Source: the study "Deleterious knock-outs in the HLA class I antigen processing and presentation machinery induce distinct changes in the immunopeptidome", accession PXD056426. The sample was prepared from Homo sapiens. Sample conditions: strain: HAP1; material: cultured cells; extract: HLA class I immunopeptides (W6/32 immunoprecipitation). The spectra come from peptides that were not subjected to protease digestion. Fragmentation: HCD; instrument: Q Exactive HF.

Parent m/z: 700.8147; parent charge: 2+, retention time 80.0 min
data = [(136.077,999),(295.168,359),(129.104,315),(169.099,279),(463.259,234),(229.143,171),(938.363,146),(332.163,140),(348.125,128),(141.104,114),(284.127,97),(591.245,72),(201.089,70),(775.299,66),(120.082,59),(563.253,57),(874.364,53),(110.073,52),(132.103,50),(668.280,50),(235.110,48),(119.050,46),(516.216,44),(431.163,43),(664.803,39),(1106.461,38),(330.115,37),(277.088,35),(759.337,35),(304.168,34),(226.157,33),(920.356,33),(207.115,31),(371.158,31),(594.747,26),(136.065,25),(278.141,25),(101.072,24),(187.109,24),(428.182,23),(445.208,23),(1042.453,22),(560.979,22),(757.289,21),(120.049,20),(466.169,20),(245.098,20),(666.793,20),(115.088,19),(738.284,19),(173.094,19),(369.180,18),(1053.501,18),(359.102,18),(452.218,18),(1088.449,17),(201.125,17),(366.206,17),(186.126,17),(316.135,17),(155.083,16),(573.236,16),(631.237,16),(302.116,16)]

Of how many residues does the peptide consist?
It has 13 residues.

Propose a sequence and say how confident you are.
1. AEM[Oxidation]PADSGYPAYL (0.99)

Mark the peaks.
132.10 = y1, 136.08 = imm. Y, 141.10 = internal PA-CO, 169.10 = internal PA, 173.09 = a2, 201.09 = b2, 207.12 = internal AY-CO, 235.11 = internal AY, 245.10 = internal M[Oxidation]P, 277.09 = internal EM[Oxidation], 284.13 = b3-CH4SO, 295.17 = y2, 316.14 = internal M[Oxidation]PA, 330.12 = b3-H2O, 332.16 = internal YPA, 348.13 = b3, 366.21 = y3, 371.16 = internal PADS, 428.18 = internal PADSG, 431.16 = internal M[Oxidation]PAD, 452.22 = b5-CH4SO, 463.26 = y4, 516.22 = b5, 591.25 = internal PADSGY, 757.29 = b8-H2O, 775.30 = b8, 874.36 = b9-CH4SO, 920.36 = b9-H2O, 938.36 = b9, 1042.45 = b11-CH4SO, 1053.50 = y10, 1088.45 = b11-H2O, 1106.46 = b11

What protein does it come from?
V-type proton ATPase catalytic subunit A (ATP6V1A, P38606), residues 366 to 378.

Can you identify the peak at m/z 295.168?
For m/z 295.168, the assignment is y2: the last 2 residues (YL), charge 1+.

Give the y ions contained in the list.
y1, y2, y3, y4 and y10.